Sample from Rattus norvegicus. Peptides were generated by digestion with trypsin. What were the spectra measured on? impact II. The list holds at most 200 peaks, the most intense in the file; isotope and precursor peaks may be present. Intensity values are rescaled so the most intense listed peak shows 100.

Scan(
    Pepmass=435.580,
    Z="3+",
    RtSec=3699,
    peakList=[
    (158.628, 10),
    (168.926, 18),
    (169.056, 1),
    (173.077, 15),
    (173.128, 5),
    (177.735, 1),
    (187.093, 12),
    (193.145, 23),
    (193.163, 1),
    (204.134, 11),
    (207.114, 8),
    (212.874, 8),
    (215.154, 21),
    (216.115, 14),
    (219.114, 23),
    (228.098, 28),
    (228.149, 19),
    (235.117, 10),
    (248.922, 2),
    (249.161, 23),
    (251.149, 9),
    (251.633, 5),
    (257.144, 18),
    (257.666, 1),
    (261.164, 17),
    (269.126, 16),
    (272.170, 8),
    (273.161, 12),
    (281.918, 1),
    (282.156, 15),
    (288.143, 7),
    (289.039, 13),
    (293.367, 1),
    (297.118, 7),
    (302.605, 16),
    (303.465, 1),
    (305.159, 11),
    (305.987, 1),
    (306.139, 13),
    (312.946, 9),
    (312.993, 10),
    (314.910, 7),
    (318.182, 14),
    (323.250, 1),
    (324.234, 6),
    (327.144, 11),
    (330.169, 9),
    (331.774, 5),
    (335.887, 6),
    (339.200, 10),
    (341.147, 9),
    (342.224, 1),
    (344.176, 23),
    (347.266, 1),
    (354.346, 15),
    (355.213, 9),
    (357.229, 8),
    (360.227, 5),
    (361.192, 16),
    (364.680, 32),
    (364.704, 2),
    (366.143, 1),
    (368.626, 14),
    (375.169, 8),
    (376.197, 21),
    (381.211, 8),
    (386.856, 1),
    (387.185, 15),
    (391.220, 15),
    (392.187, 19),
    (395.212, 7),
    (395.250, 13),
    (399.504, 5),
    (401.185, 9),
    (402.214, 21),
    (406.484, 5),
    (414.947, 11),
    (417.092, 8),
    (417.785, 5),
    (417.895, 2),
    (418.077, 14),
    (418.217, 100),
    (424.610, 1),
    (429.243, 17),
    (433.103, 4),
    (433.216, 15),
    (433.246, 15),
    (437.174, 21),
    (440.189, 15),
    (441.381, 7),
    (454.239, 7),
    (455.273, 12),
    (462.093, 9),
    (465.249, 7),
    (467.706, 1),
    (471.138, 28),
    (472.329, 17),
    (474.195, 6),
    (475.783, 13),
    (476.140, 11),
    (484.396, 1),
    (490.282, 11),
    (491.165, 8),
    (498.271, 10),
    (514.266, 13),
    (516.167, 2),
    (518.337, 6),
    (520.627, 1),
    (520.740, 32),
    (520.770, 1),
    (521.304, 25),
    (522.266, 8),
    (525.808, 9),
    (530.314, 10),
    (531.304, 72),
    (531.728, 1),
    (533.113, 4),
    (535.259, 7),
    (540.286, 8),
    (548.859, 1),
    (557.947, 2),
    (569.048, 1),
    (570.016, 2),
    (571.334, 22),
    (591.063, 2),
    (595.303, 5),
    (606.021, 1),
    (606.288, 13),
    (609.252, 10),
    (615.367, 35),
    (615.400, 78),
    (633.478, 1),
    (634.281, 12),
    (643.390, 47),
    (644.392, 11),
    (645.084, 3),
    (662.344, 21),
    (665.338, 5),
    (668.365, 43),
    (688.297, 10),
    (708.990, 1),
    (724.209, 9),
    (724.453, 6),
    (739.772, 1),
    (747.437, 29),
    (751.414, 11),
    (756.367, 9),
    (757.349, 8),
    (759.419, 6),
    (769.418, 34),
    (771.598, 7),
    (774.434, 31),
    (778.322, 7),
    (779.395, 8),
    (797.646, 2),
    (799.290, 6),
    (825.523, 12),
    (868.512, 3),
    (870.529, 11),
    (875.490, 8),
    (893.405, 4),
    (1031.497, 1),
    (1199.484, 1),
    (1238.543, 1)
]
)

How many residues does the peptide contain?
Residue count: 10.

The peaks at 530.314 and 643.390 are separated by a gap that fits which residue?
Gap 113.076: leucine or isoleucine (L/I), residue mass 113.084.

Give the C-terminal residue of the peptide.
Arginine, i.e. R.

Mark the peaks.
y2 +WR 361.192, y3 +G 418.217, y4 +L 531.304, y5 +M 662.344, y9++ 571.334, b3 +YIR 433.246, b4 +P 530.314, b5 +L 643.390, b6 +M 774.434, y2-NH3 344.176, y3-NH3 401.185, y4-NH3 514.266, b4-NH3++ 257.144, a2 249.161, a5 615.400, b5 isotope 644.392

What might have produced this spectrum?
YIRPLMLGWR 0.99

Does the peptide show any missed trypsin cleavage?
Count: 0.

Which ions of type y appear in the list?
y2, y3, y4, y5 and y9.

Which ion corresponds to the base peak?
The annotation at m/z 418.217 is y3, which stands for the last 3 residues (GWR), charge 1+.

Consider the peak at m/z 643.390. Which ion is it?
The annotation at m/z 643.390 is b5, which stands for the first 5 residues (YIRPL), charge 1+.